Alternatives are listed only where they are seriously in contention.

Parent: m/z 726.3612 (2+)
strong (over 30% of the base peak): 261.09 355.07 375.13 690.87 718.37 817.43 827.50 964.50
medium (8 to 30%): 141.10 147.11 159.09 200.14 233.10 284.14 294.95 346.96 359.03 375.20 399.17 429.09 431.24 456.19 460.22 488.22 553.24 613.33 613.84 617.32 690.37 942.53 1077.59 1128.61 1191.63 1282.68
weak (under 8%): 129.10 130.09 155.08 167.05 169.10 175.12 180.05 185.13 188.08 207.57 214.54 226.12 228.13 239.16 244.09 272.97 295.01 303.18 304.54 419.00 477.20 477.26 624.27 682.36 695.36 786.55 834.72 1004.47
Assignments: 175.12 (y1 +R), 303.18 (y2 +Q), 431.24 (y3 +Q), 617.32 (y4 +W), 718.37 (y5 +T), 817.43 (y6 +V), 964.50 (y7 +F), 1077.59 (y8 +L), 1191.63 (y9 +N), 261.09 (b2 +ME), 375.13 (b3 +N), 488.22 (b4 +L), 233.10 (a2), 460.22 (a4), 200.14 (NL-CO internal), 228.13 (NL internal), 244.09 (EN internal), 375.20 (NLF internal), 159.09 (imm W)
First choice: MENLFVTWQQR (confidence 99%)
PTMs: none; Elemental formula: C65H98N18O18S; Monoisotopic mass: 1450.7027 Da; Intensity explained: 50%; Cleavages seen: 9 of 10; Protein: KICSTOR complex protein SZT2 (SZT2, Q5T011); Organism: Homo sapiens; Measured neutral mass: 1450.708 Da

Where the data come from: The specimen is from Homo sapiens. Peptides were produced with trypsin as the protease. Fragmentation used: HCD.